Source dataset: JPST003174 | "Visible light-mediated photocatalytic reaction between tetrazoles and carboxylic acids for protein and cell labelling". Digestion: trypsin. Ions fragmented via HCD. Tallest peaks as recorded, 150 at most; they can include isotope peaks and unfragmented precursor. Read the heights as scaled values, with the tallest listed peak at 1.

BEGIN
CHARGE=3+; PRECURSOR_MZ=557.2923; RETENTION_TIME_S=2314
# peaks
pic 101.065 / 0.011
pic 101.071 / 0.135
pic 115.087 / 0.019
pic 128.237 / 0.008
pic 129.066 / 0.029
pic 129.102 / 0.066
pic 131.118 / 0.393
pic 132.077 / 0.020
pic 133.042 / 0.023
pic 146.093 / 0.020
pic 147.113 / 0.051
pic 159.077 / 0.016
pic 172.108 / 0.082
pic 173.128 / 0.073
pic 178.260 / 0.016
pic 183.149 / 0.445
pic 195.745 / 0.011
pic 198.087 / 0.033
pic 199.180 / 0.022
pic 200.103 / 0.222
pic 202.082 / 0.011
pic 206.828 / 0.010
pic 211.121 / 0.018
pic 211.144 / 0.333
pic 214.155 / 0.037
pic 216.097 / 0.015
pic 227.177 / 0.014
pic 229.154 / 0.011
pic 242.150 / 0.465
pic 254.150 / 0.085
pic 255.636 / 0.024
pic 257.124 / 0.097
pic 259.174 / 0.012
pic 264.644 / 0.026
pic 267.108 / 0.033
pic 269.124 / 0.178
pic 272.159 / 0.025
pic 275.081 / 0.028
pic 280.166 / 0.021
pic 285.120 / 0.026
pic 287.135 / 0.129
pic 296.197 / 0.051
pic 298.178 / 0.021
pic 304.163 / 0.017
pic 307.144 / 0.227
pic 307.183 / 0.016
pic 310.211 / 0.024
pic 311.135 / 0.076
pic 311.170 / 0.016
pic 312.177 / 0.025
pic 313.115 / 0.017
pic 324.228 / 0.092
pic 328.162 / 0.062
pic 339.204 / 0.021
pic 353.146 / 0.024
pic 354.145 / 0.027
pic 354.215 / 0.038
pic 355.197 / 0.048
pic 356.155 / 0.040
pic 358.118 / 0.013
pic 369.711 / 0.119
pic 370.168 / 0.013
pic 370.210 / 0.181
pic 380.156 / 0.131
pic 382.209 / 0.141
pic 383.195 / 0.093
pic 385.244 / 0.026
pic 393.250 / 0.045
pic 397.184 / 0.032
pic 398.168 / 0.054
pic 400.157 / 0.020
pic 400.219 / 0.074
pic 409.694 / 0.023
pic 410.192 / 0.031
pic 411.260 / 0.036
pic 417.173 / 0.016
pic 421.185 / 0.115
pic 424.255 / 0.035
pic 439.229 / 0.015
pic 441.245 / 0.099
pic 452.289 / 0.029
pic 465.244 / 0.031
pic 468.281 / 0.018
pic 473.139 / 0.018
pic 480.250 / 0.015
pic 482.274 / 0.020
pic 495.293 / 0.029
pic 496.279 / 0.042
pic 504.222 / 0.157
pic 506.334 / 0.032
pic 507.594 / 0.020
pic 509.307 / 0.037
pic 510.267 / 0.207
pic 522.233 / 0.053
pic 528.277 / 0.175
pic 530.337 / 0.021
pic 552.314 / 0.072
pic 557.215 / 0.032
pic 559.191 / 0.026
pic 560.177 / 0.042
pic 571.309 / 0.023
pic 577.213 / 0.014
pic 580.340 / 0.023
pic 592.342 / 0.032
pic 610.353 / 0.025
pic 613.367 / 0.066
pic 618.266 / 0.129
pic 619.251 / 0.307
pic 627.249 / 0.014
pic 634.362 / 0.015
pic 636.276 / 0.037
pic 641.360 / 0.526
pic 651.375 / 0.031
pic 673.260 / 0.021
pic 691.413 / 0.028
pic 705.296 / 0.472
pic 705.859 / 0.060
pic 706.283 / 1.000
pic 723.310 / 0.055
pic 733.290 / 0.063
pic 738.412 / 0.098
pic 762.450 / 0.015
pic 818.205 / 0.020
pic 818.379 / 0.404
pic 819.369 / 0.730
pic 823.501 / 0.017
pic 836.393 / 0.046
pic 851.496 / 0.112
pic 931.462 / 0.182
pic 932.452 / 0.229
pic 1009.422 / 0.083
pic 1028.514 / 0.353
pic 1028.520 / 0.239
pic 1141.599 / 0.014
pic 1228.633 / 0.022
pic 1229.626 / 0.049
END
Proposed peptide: not identified
Observed mass: 1668.855 Da